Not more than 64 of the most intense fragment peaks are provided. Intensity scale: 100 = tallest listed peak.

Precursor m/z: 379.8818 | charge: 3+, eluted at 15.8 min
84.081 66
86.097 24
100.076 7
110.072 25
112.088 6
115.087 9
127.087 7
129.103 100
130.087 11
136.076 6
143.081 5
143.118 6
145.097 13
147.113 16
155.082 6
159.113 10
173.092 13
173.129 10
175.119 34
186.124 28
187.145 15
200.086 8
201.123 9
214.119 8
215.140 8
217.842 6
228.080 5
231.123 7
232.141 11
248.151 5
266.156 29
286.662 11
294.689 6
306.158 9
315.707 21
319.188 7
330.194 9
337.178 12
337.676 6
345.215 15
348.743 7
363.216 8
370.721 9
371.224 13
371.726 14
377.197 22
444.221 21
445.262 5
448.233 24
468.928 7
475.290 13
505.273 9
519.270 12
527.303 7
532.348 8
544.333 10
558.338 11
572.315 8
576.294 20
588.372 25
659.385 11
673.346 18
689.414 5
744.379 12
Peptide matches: {"KHKAPGAAAMR": "very strong, 99%"}
Monoisotopic mass: 1136.6237 Da
Share of listed intensity explained: 35%
Cleavages seen: 10 of 10
Stretches of unproven order: none
Ion assignments: 84.081 [imm. K-NH3]; 110.072 [imm. H]; 112.088 [imm. R-NH3]; 175.119 [y1]; 214.119 [int AAA]; 248.151 [b2-H2O]; 266.156 [b2]; 306.158 [y2]; 337.178 [y7 2+]; 377.197 [y3]; 448.233 [y4]; 505.273 [y10 2+]; 519.270 [y5]; 544.333 [b5-H2O]; 576.294 [y6]; 673.346 [y7]; 744.379 [y8]

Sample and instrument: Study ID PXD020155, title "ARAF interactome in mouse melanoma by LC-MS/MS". The sample was obtained from Mus musculus. Digested with trypsin. Spectra from Q Exactive HF-X, fragmentation method HCD.